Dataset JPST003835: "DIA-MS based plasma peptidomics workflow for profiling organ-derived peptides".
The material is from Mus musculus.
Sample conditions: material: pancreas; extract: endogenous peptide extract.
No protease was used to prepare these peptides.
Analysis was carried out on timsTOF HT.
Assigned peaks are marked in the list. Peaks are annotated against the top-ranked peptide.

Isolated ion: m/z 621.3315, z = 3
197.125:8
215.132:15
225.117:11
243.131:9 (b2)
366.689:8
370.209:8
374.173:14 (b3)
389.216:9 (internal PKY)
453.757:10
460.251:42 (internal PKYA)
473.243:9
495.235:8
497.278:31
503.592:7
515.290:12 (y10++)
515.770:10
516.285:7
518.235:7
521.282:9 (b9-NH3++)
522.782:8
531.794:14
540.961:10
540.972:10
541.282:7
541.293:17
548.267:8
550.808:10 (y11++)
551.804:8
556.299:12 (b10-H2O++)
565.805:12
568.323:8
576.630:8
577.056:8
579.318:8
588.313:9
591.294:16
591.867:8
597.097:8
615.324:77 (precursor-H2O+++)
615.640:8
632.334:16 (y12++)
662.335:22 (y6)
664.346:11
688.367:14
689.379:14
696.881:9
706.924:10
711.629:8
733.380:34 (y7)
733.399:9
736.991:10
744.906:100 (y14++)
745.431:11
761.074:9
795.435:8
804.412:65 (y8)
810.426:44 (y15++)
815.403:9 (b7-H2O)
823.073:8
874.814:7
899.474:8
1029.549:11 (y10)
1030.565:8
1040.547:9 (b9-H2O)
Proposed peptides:
1) ELMPKYAPKAASARTDL [99%]
Precursor error: -2.2 ppm | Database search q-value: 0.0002